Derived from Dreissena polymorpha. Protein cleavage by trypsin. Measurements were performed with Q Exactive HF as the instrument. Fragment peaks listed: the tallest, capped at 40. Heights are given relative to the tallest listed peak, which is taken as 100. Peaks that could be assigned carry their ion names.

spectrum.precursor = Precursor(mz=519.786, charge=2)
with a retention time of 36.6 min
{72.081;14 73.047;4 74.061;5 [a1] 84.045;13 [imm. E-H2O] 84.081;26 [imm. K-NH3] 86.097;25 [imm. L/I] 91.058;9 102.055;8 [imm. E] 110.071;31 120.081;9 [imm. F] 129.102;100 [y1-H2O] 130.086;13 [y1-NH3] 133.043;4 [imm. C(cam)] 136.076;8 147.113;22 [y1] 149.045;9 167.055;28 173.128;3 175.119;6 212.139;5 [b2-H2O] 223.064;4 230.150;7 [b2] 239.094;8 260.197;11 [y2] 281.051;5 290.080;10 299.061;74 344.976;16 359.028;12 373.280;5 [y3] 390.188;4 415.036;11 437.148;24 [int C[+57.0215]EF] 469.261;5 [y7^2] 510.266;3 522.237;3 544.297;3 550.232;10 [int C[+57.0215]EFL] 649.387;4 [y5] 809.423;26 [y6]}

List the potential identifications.
  TKC[+57.0215]EFLLK	confident

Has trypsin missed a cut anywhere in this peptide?
The chain stayed uncut after K2, which makes 1.

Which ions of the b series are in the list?
b2.

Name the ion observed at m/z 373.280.
Ion y3 is the peak at m/z 373.280: the last 3 residues (LLK), charge 1+.